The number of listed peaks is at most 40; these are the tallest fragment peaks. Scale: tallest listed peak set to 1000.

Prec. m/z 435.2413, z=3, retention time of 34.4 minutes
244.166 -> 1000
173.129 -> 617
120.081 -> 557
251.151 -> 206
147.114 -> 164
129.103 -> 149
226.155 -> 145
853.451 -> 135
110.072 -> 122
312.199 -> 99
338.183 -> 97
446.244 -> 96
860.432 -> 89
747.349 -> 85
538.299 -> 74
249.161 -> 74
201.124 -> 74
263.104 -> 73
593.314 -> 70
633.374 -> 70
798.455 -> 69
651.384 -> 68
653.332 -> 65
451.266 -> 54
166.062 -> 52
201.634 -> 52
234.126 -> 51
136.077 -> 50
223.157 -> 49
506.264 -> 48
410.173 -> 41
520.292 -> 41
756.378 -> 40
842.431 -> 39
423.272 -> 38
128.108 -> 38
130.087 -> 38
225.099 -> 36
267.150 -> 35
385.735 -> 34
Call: SLLHSLFFDPK [0.99]
Modifications: none
Elemental formula: C63H94N14O16
Calculated mass: 1302.6972 Da
Mass error: +3.7 ppm
Share of listed intensity explained: 82%
Bonds covered: 7 of 10
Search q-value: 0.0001
Neutral mass: 1302.702 Da
Stretches of unproven order: S1-L2, L3-H4, F8-D9
Ions assigned: 110.072 Imm-H, 120.081 Imm-F, 129.103 y1-H2O, 130.087 y1-NH3, 147.114 y1, 173.129 a2, 201.124 b2, 223.157 int. LH-CO, 225.099 int. HS, 226.155 y2-H2O, 244.166 y2, 251.151 int. LH, 263.104 int. FD, 338.183 int. LHS, 410.173 int. FFD, 423.272 a4, 451.266 b4, 506.264 y4, 520.292 b5-H2O, 538.299 b5, 633.374 b6-H2O, 651.384 b6, 653.332 y5, 798.455 b7, 853.451 y7

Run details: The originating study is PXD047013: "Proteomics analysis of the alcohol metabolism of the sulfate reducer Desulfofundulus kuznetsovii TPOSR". Taxonomy: Desulfofundulus sp. TPOSR. The sample: strain: TPOSR (DSM 110707); genome: GCF_011393055.1; material: cells; treatment: lactate (20 mM) as electron donor; time: mid-exponential phase. Digestion of the proteins employed trypsin. Instrument: Orbitrap Exploris 480 (fragmentation by HCD).